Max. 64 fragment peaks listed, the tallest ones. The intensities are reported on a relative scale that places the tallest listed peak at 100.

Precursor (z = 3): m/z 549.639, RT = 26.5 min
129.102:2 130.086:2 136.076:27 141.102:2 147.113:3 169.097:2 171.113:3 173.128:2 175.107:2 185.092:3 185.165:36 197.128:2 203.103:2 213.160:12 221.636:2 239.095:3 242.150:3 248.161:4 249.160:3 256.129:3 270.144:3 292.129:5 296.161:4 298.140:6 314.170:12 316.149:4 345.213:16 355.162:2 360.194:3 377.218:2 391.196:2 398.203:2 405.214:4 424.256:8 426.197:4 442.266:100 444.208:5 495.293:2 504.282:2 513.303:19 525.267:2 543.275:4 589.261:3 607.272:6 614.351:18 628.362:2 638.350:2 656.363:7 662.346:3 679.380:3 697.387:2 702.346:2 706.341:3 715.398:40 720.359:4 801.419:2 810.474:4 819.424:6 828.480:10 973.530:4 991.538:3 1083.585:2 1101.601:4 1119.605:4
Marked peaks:
147.113,y1 +K
248.161,y2 +T
345.213,y3 +P
442.266,y4 +P
221.636,y4^2
513.303,y5 +A
614.351,y6 +T
715.398,y7 +T
828.480,y8 +L
991.538,y9 +Y
1119.605,y11 +GA
213.160,b2 +VL
656.363,b7
819.424,b8 +Y
129.102,y1-H2O
130.086,y1-NH3
424.256,y4-H2O
495.293,y5-H2O
697.387,y7-H2O
810.474,y8-H2O
973.530,y9-H2O
1101.601,y11-H2O
638.350,b7-H2O
801.419,b8-H2O
185.165,a2
628.362,a7
141.102,internal AP-CO
169.097,internal AP
171.113,internal IG
175.107,internal TT-CO
185.092,internal TT-H2O
203.103,internal TT
242.150,internal IGA
270.144,internal TAP
292.129,internal GAY
296.161,internal PPT
298.140,internal LN[Deamidated]S-H2O
316.149,internal LN[Deamidated]S
405.214,internal IGAY
136.076,imm(Y)
Sequence: VLN[Deamidated]SIGAYLTTAPPTK
Confidence: 0.95
Next best: none found
Mods: deamidation on N3; Formula: C75H123N17O24; Theoretical neutral mass: 1645.8927 Da; Cleavages seen: 11 of 15; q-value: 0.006; Measured neutral mass: 1645.895 Da

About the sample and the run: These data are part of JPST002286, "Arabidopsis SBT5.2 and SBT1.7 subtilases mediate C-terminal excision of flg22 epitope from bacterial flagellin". Apoplastic fluid or o-chlorophenol-extracted culture medium proteins (or gel pieces) reduced with TCEP, alkylated, Lys-C/trypsin digested, C18 desalted; flagellin digests extracted without trypsin. Nano-LC C18, Q Exactive DDA, HCD top10. Sample conditions: organism: Arabidopsis thaliana; strain: Columbia; material: native 2D gel piece of submerged culture medium; genotype: wild type; medium: B5 liquid medium with 1% sucrose; extract: in-gel Lys-C/trypsin digest. Cleavage enzyme: trypsin. MS instrument: Q Exactive | fragmentation: HCD.